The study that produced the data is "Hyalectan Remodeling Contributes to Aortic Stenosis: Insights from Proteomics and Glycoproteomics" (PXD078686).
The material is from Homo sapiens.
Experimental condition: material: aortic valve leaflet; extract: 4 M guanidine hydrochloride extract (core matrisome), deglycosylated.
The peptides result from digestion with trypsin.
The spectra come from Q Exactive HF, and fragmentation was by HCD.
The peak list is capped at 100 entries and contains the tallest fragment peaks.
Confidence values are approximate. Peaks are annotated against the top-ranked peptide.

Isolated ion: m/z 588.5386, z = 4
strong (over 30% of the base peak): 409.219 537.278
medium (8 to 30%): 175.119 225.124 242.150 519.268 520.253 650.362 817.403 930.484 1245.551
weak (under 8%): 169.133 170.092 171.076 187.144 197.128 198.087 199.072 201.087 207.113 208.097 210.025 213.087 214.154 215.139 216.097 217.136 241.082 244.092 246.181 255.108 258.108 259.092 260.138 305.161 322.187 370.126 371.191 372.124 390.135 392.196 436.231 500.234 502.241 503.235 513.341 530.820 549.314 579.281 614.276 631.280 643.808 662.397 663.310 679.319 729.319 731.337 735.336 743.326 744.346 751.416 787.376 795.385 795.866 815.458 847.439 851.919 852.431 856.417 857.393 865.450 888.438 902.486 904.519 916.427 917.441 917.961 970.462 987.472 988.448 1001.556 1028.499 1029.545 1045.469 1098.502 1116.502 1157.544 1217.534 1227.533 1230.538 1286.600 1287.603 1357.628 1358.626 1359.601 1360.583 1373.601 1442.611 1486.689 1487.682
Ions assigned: 175.119 y1, 322.187 y2, 409.219 y3, 537.278 y4, 650.362 y5, 751.416 y6, 865.450 y7, 242.150 b2, 371.191 b3, 500.234 b4, 631.280 b5, 744.346 b6, 1028.499 b8, 1157.544 b9, 579.281 b9^2, 1286.600 b10, 643.808 b10^2, 1357.628 b11, 679.319 b11^2, 1486.689 b12, 305.161 y2-NH3, 392.196 y3-NH3, 519.268 y4-H2O, 520.253 y4-NH3, 260.138 y4-H2O^2, 847.439 y7-H2O, 795.385 y13-H2O^2, 795.866 y13-NH3^2, 851.919 y14-H2O^2, 852.431 y14-NH3^2, 917.441 y15-H2O^2, 225.124 b2-NH3, 735.336 b12-NH3^2, 214.154 a2, 187.144 int TL-CO, 197.128 int TL-H2O, 198.087 int NT-H2O, 201.087 int EA, 215.139 int TL, 216.097 int NT, 241.082 int EE-H2O, 244.092 int EN, 258.108 int QE, 259.092 int EE, 372.124 int EEM-H2O, 390.135 int EEM, 1287.603 b10 isotope, 1358.626 b11 isotope, 1487.682 b12 isotope
Candidate: LQEEMLQREEAENTLQSFR (confidence 0.99)
Chemical formula: C98H159N29O36S; Calculated mass: 2350.1223 Da; Error: +1.3 ppm; Explained intensity: 65%; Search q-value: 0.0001; Protein's organism: Homo sapiens; Residues the ladder does not order: L1-Q2, Q7-R8